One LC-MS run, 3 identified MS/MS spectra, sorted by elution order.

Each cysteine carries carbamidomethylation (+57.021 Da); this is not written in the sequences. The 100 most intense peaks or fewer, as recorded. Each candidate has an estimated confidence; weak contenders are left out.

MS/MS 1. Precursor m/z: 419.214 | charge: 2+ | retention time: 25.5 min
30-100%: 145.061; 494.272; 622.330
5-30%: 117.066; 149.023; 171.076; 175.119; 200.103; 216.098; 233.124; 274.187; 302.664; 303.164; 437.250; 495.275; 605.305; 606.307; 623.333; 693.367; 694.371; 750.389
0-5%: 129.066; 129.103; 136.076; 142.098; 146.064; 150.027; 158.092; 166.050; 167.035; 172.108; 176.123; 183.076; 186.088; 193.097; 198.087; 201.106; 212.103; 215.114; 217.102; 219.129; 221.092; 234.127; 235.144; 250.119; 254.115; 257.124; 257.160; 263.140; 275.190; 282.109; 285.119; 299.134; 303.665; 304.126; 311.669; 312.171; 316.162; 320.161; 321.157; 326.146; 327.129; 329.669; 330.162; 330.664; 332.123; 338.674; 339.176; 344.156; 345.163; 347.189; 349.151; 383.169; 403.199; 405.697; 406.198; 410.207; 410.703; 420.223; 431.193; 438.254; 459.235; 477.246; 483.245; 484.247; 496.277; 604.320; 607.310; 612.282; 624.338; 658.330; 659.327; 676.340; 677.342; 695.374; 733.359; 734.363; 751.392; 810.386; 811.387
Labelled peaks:
175.12	y1
274.19	y2
437.25	y3
494.27	y4
622.33	y5
311.67	y5(2+)
693.37	y6
347.19	y6(2+)
750.39	y7
145.06	b2
216.10	b3
344.16	b4
158.09	y1-17
257.16	y2-17
477.25	y4-17
605.31	y5-17
676.34	y6-17
338.67	y6-17(2+)
733.36	y7-17
198.09	b3-18
326.15	b4-18
327.13	b4-17
383.17	b5-18
117.07	a2
316.16	a4
410.21	prec-18(2+)
410.70	prec-17(2+)
129.07	int. GA
172.11	int. AQ-28
186.09	int. QG
193.10	int. GY-28
200.10	int. AQ
221.09	int. GY
235.14	int. YV-28
257.12	int. GAQ
263.14	int. YV
320.16	int. GYV
349.15	int. QGY
136.08	Imm-Y
146.06	b2 13C
176.12	y1 13C
201.11	int. AQ 13C
217.10	b3 13C
275.19	y2 13C
312.17	y5(2+) 13C
339.18	y6-17(2+) 13C
345.16	b4 13C
438.25	y3 13C
495.28	y4 13C
496.28	y4 13C2
606.31	y5-17 13C
607.31	y5-17 13C2
623.33	y5 13C
624.34	y5 13C2
677.34	y6-17 13C
694.37	y6 13C
695.37	y6 13C2
734.36	y7-17 13C
751.39	y7 13C
Matches:
  SGAQGYVR, probability 0.99
PTMs: none | Precursor neutral mass: 836.413 Da

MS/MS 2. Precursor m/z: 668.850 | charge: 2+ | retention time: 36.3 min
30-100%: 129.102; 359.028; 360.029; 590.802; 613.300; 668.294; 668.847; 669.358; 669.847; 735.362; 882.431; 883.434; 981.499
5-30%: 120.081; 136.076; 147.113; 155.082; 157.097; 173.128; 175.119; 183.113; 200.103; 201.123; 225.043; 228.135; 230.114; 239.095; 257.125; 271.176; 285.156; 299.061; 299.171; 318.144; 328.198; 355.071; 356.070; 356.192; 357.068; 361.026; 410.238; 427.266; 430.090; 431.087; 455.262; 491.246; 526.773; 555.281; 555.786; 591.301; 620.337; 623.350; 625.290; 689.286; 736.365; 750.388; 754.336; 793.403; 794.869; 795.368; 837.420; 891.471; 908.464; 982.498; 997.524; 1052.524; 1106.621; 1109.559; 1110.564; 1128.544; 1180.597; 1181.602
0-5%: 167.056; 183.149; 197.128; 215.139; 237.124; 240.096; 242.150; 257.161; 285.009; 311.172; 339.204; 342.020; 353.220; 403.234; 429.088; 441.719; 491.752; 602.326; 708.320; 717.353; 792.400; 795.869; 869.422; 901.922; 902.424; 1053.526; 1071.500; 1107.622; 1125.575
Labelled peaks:
147.11	y1
620.34	y5
735.36	y6
882.43	y7
441.72	y7(2+)
981.50	y8
526.77	y9(2+)
1109.56	y10
555.28	y10(2+)
1180.60	y11
590.80	y11(2+)
157.10	b2
228.14	b3
285.16	b4
356.19	b5
455.26	b6
602.33	b7
717.35	b8
129.10	a2
257.16	a4
328.20	a5
427.27	a6
668.85	prec(2+)
200.10	int. AGA
299.17	int. VAGA
120.08	Imm-F
555.79	y10(2+) 13C
591.30	y11(2+) 13C
736.37	y6 13C
883.43	y7 13C
982.50	y8 13C
1110.56	y10 13C
1181.60	y11 13C
Matches:
  GVAGAVFDESTRK, probability 0.99
PTMs: none | Precursor neutral mass: 1335.685 Da

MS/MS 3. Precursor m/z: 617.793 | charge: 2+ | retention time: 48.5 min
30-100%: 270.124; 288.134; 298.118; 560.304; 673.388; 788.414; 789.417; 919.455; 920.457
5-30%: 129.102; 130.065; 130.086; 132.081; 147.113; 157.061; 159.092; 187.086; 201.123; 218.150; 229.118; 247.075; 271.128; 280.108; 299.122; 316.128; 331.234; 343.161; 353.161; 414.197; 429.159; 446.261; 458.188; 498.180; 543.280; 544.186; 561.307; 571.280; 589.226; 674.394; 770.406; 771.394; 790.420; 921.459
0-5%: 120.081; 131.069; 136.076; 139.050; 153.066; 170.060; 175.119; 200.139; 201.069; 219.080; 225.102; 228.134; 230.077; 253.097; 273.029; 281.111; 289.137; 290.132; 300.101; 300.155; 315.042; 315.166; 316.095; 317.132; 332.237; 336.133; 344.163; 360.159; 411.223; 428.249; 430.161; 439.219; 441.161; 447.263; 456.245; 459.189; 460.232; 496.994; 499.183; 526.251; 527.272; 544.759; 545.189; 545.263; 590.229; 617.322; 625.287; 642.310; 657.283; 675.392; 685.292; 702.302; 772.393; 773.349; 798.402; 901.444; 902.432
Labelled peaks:
147.11	y1
218.15	y2
331.23	y3
446.26	y4
560.30	y5
673.39	y6
788.41	y7
919.46	y8
460.23	y8(2+)
316.13	b2
129.10	y1-18
130.09	y1-17
200.14	y2-18
201.12	y2-17
428.25	y4-18
543.28	y5-17
770.41	y7-18
771.39	y7-17
901.44	y8-18
902.43	y8-17
544.76	y9-17(2+)
298.12	b2-18
429.16	b3-18
544.19	b4-18
288.13	a2
219.08	int. MD-28
228.13	int. LN
229.12	int. DL
230.08	int. ND
247.08	int. MD
300.16	int. DLA
343.16	int. DLN
360.16	int. MDL
414.20	int. NDLA
456.25	int. LNDL
458.19	int. DLND
159.09	Imm-W
289.14	a2 13C
299.12	b2-18 13C
317.13	b2 13C
332.24	y3 13C
344.16	int. DLN 13C
430.16	b3-18 13C
447.26	y4 13C
459.19	int. DLND 13C
545.19	b4-18 13C
545.26	y9-17(2+) 13C
561.31	y5 13C
674.39	y6 13C
675.39	y6 13C2
772.39	y7-17 13C
789.42	y7 13C
790.42	y7 13C2
920.46	y8 13C
921.46	y8 13C2
Matches:
  EWMDLNDLAK, probability 0.99
PTMs: none | Precursor neutral mass: 1233.571 Da

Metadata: Taxon: Homo sapiens. How were the ions fragmented? By HCD.